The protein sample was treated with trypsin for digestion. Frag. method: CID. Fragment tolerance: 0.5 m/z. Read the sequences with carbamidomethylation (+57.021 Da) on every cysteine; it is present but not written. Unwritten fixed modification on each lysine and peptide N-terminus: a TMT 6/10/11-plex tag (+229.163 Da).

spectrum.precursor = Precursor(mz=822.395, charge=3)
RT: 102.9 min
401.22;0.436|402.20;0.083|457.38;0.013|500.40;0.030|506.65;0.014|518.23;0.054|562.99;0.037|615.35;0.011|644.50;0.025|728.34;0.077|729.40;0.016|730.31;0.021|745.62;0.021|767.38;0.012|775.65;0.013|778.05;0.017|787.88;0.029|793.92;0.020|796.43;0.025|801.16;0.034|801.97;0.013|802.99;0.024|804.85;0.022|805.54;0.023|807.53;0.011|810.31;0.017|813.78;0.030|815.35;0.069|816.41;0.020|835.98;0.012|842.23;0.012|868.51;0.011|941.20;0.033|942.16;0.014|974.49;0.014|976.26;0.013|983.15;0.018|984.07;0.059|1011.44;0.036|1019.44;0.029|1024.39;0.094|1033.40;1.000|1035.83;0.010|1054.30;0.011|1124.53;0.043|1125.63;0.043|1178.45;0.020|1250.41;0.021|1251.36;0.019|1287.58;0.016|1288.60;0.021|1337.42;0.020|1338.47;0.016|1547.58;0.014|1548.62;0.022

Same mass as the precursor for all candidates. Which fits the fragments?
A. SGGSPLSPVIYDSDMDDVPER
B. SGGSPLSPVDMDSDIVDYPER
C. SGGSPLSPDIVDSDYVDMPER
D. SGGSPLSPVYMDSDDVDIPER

A

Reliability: 99%
Fragment annotation: 401.22 (y3); 730.31 (y6); 1178.45 (y10); 518.23 (b4); 728.34 (b6); 815.35 (b7); 1011.44 (b9); 1124.53 (b10); 562.99 (b10++); 644.50 (b11++); 745.62 (b13++); 802.99 (b14++); 1033.40 (b18++); 1024.39 (b18-H2O++ or b18-NH3++); 402.20 (y3 13C); 729.40 (b6 13C); 816.41 (b7 13C)